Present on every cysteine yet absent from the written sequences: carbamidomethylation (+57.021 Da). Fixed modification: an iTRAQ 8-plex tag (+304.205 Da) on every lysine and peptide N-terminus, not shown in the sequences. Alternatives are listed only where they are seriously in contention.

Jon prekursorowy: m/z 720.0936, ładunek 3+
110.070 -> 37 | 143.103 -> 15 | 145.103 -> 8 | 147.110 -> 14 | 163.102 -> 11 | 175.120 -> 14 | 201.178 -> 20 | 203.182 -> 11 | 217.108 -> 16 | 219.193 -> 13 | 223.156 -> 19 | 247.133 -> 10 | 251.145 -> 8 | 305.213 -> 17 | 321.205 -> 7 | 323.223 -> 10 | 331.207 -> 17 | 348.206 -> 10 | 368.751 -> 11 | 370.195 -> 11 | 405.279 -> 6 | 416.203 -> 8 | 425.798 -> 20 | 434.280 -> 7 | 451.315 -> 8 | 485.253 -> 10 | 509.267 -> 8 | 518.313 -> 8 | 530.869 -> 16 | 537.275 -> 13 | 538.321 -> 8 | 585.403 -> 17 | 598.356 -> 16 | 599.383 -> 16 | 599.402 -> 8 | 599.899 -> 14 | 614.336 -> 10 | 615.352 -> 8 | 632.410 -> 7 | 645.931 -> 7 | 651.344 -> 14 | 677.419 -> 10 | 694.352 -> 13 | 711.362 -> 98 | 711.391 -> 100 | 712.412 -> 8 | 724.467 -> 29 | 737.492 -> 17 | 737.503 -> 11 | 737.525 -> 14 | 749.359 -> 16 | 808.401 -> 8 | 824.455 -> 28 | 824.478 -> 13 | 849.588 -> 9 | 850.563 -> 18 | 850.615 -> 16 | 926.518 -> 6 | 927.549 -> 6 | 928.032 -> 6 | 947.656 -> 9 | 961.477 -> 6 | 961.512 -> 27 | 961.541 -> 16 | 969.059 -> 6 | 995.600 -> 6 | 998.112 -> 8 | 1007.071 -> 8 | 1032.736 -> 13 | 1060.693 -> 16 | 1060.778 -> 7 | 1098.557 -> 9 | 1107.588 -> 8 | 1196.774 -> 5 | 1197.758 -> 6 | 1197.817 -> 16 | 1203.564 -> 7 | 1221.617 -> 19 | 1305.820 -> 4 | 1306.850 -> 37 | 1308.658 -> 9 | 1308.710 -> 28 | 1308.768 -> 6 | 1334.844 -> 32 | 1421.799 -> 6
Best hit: KIPIHHIPGPEGVR
Match confidence: 99%
Close rivals: nothing close
PTMs: only the fixed ones
Elemental formula: C85[13C]14H164N28[15N]2O23
Protein: NAD-dependent epimerase/dehydratase domain-containing protein (Ahy_A06g027525, A0A445CNY6)
Protein positions: 290-303
Protein's organism: Arachis hypogaea
Annotated peaks: 175.120: y1, 331.207: y3, 614.336: y6, 711.391: y7, 824.455: y8, 961.512: y9, 1308.710: y12, 1421.799: y13, 737.503: b1, 425.798: b2(2+), 947.656: b3, 530.869: b4(2+), 1197.817: b5, 599.402: b5(2+), 1334.844: b6, 724.467: b7(2+), 694.352: y7-NH3, 1306.850: a6, 110.070: imm. H, 305.213: cleaved tag

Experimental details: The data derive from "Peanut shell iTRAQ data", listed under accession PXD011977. Sample organism: Arachis hypogaea. The sample: run type: fraction series; material: shell; extract: high-pH reversed-phase peptide fraction; itraq channels: mixed treatment conditions. The protease used was trypsin. Data acquired on TripleTOF 5600.